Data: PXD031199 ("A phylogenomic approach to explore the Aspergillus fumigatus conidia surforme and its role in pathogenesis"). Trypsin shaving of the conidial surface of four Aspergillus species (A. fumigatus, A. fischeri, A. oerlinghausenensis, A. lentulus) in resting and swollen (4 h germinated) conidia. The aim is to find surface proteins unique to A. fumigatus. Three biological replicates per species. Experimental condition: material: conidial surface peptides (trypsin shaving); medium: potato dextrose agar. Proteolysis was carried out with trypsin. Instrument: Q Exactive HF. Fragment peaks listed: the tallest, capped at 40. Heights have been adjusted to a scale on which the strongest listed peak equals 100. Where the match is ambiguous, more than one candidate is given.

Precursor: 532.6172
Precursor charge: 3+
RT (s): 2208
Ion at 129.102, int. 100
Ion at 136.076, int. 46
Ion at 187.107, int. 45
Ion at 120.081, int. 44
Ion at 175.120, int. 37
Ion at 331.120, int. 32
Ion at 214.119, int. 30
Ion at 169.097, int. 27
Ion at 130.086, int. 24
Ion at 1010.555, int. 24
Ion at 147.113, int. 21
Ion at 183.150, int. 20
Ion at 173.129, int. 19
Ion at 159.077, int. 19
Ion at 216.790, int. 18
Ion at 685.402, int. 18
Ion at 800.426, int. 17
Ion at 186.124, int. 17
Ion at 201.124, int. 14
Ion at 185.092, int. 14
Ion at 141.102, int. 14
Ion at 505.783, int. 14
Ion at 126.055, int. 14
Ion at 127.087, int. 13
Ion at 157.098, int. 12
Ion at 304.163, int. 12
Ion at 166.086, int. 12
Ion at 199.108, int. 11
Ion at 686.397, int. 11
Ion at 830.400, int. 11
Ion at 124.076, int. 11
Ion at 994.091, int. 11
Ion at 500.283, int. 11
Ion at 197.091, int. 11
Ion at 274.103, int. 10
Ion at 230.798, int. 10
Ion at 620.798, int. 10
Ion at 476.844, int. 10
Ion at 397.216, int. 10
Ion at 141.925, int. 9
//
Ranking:
- VNVTGDPIDERGPVK, probability 0.90
Molecular formula: C68H114N20O24; Monoisotopic mass: 1594.8315 Da; Bonds covered: 5 of 14; Residues the ladder does not order: V1-N2, V3-D6, P7-I8, E10-V14
Ion assignments: y1+ 147.113; y6+ 685.402; y7+ 800.426; y9+ 1010.555; y9++ 505.783; b2+ 214.119; y1-H2O+ 129.102; y1-NH3+ 130.086; b2-NH3+ 197.091; b4-NH3+ 397.216; a2+ 186.124; internal TGD 274.103